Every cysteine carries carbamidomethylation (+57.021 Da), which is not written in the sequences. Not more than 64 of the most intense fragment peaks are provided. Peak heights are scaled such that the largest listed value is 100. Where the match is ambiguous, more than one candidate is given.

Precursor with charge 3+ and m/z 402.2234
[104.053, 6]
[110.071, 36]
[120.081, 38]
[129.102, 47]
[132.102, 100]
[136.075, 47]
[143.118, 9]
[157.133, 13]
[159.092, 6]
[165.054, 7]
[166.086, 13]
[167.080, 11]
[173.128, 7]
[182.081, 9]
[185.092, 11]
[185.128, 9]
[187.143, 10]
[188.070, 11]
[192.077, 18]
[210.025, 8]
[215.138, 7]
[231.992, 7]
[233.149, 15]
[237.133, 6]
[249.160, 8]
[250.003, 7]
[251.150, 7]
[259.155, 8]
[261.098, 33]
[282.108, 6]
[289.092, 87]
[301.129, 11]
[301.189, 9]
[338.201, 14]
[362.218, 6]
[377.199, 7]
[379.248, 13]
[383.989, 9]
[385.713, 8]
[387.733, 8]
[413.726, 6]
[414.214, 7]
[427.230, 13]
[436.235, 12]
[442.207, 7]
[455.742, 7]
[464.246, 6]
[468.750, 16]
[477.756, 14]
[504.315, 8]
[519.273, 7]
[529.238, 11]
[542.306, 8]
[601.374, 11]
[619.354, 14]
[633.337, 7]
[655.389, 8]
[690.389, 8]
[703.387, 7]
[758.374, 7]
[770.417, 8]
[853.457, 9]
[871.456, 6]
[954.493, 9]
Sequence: KIHYLDTTTL
Reliability: 99%
Modified residues: none
Calculated monoisotopic mass: 1203.6499 Da
Mass error: -1.3 ppm
Share of listed intensity explained: 38%
Bond coverage: 7 of 9
Measured neutral mass: 1203.648 Da
Matched peaks: y1 = 132.102, y2 = 233.149, b3 = 379.248, b4 = 542.306, b5 = 655.389, b6 = 770.417, b6²⁺ = 385.713, b7 = 871.456, b7²⁺ = 436.235, y2-H2O = 215.138, b3-NH3 = 362.218, b6-NH3²⁺ = 377.199, b7-H2O = 853.457, b7-H2O²⁺ = 427.230, b8-H2O = 954.493, b8-H2O²⁺ = 477.756, int. IHY = 414.214, int. HYLD = 529.238, H immonium = 110.071, Y immonium = 136.075

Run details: The analysed material came from Homo sapiens. Recorded for this sample: material: prefrontal cortex, sarkosyl-insoluble filament extract; clinical group: FTLD-TDP type C; extract: sarkosyl-insoluble, chymotrypsin digest; fraction: 4. Digestion was done with chymotrypsin. Instrument: Q Exactive Plus (fragmentation by HCD).